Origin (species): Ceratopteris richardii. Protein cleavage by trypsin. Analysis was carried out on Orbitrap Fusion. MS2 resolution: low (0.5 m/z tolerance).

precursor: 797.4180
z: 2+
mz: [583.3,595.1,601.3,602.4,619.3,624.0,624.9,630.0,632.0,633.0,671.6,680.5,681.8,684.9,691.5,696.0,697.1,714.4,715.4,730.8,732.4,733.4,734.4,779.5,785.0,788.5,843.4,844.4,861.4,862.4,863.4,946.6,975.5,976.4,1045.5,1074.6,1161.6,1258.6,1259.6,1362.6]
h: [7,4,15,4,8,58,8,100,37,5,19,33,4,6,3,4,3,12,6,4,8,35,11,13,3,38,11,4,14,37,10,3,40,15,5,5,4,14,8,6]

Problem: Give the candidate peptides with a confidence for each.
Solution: SFTPSVIEPSFGIGR (confidence 99%)

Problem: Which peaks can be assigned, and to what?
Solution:
y7	733.4
y8	862.4
y9	975.5
y10	1074.6
y11	1161.6
y12	1258.6
y12++	630.0
y13++	680.5
b7	732.4
b8	861.4
b10	1045.5
b13	1362.6
y13-H2O++	671.6
b6-H2O	601.3
b7-H2O	714.4
b8-H2O	843.4
prec-H2O++	788.5
b6-H2O iso1	602.4
y7 iso1	734.4
y8 iso1	863.4
y9 iso1	976.4
y12 iso1	1259.6

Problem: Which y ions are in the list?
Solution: y7, y8, y9, y10, y11, y12 and y13.

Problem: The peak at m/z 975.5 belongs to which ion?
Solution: The ion y9 accounts for m/z 975.5: the last 9 residues (IEPSFGIGR), charge 1+.

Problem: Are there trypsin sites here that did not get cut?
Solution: None present.

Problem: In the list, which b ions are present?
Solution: b7, b8, b10 and b13.